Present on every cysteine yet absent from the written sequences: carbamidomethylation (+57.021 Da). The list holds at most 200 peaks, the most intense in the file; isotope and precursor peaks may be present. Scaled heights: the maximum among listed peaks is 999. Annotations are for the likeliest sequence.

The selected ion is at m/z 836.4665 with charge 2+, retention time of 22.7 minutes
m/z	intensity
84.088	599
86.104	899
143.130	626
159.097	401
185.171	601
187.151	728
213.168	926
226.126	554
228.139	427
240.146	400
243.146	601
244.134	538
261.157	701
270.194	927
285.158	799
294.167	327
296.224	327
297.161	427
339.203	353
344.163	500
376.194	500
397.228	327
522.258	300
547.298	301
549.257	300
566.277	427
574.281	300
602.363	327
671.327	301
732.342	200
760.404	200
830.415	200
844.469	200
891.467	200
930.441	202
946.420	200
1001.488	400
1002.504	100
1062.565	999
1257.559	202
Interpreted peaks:
  261.16 y2 +NK
  376.19 y3 +D
  602.36 y5 +LL
  844.47 y7 +LE
  1062.57 y9 +SM
  213.17 b2 +LV
  270.19 b3 +G
  243.15 y2-H2O
  244.13 y2-NH3
  185.17 a2
  285.16 internal GIN
Match: LVGINISMLELLDNK
Reliability: 0.90
Lower-ranked matches: none close
Modified residues: none; Molecular formula: C74H130N18O23S; Monoisotopic mass: 1670.9277 Da; Mass error: -5.5 ppm; Share of listed intensity explained: 40%; Protein match: Bifunctional NAD(P)H-hydrate repair enzyme Nnr (nnr, P56176); Residues: 352-366; Species: Helicobacter pylori; Precursor neutral mass: 1670.918 Da

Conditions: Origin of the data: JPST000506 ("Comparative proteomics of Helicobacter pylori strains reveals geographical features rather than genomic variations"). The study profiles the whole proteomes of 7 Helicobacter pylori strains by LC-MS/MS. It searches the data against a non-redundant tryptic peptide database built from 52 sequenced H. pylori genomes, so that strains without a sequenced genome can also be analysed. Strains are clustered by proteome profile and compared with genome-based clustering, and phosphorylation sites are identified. Sample details: organism: Helicobacter pylori. Enzymatic digestion was performed using trypsin.